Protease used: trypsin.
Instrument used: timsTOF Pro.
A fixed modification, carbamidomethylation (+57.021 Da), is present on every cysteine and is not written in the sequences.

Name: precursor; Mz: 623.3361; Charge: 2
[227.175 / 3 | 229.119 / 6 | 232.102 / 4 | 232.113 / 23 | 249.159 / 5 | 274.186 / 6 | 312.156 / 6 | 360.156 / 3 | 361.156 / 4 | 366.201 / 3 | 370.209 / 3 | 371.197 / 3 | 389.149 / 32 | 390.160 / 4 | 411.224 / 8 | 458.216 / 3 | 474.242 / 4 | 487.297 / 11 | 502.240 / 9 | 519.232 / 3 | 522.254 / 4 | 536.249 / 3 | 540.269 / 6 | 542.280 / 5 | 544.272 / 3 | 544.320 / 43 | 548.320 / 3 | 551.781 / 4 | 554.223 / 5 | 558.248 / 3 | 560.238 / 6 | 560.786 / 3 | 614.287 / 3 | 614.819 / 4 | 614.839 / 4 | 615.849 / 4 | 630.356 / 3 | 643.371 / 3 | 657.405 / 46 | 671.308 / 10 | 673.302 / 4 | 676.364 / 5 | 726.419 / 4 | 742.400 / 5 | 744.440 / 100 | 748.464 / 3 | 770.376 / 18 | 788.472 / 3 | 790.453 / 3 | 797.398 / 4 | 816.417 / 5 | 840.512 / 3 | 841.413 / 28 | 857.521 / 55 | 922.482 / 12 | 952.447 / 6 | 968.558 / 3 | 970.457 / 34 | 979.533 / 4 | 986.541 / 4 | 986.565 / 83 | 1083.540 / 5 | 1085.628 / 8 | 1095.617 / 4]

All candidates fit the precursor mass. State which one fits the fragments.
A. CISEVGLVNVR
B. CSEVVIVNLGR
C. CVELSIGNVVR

Pick C, CVELSIGNVVR. Matched b and y ions stand at 5 for A, 1 for B and 10 for C.

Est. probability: 99%
Fragment assignments: internal-VE (229.12); a2 (232.11); y2 (274.19); a3 (361.16); internal-GNVV (370.21); b3 (389.15); y4 (487.30); b4 (502.24); y5 (544.32); prec-NH3²⁺ (614.82); y6 (657.41); y7-H2O (726.42); y7 (744.44); y8 (857.52); y9-H2O (968.56); y9 (986.57); y10 (1085.63)